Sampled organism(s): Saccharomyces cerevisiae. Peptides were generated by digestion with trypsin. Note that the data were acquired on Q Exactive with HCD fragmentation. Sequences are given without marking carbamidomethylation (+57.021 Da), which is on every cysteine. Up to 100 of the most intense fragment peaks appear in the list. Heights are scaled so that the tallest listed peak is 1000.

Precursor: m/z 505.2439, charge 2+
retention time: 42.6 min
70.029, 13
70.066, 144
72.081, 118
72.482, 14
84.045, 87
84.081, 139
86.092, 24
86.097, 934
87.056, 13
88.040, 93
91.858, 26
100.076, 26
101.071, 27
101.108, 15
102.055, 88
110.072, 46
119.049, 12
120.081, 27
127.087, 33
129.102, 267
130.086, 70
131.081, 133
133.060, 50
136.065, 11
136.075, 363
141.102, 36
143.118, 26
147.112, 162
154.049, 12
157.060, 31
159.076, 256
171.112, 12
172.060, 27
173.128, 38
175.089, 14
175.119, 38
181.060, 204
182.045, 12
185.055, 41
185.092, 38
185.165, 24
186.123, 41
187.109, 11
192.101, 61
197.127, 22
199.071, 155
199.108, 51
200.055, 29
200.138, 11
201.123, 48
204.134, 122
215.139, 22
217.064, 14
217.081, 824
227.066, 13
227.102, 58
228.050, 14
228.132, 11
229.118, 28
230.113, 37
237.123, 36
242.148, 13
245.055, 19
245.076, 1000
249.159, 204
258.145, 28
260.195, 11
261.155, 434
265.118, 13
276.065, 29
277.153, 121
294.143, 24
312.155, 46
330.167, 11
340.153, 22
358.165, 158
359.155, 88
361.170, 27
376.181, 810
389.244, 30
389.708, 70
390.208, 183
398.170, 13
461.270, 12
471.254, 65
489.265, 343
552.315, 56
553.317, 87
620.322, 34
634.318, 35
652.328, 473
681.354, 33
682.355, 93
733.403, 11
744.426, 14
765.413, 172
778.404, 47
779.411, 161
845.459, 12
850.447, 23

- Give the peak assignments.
  84.05 is immonium E-18, 84.08 is immonium K-17, 86.10 is immonium L/I, 88.04 is a(1), 101.11 is immonium K, 102.06 is immonium E, 129.10 is y(1)-18, 130.09 is y(1)-17, 136.08 is immonium Y, 147.11 is y(1), 186.12 is y(2)-18, 187.11 is y(2)-17, 201.12 is internal IN(deam)-28, 204.13 is y(2), 217.08 is a(2), 227.07 is b(2)-18, 229.12 is internal IN(deam), 245.08 is b(2), 249.16 is internal IY-28, 261.16 is y(3), 277.15 is internal IY, 330.17 is a(3), 340.15 is b(3)-18, 359.16 is y(4)-17, 376.18 is y(4), 489.27 is y(5), 652.33 is y(6), 765.41 is y(7)

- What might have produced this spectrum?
  1) DEIYIN(deam)GGK (confidence 99%)